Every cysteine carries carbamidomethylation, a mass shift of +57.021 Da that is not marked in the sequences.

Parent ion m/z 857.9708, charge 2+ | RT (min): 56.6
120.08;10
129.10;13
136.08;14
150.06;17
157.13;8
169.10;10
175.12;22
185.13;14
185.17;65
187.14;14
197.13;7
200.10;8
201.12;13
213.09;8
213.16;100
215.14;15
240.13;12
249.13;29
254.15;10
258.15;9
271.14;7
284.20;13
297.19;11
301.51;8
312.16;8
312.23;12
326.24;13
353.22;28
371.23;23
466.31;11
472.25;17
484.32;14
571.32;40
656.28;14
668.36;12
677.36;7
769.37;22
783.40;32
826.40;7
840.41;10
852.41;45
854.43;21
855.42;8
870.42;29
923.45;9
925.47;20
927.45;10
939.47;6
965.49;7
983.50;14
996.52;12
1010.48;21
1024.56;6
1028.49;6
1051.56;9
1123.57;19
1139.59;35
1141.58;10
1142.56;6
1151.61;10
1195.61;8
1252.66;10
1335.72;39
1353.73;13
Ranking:
#1 VLISAPAKDEDITIVM (confident, 99%)
Modified residues: none; Chemical formula: C76H131N17O25S; Calculated monoisotopic mass: 1713.9223 Da; Mass error: +2.8 ppm; Bond coverage: 9 of 15; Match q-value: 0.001; Protein: Type I glyceraldehyde-3-phosphate dehydrogenase (gap, A0ABY6I3E6); Protein positions: 118-133; Species: Streptomyces peucetius; Observed mass: 1713.927 Da; Peptide ends: one end was not made by the enzyme; Residues the ladder does not order: V1-L2, S4-A5, P6-E10
Annotation:
y1: 150.06
y2: 249.13
b2: 213.16
b3: 326.24
b5: 484.32
b10: 1024.56
b11: 1139.59
b12: 1252.66
b13: 1353.73
b13 2+: 677.36
b5-H2O: 466.31
b13-H2O: 1335.72
b13-H2O 2+: 668.36
a2: 185.17
int(APA): 240.13
int(PAK): 297.19

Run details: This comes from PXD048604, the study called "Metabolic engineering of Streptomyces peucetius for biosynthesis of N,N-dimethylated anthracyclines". Sample: Streptomyces peucetius subsp. caesius. The proteins had been digested by trypsin. Which instrument and fragmentation? Q Exactive HF and HCD.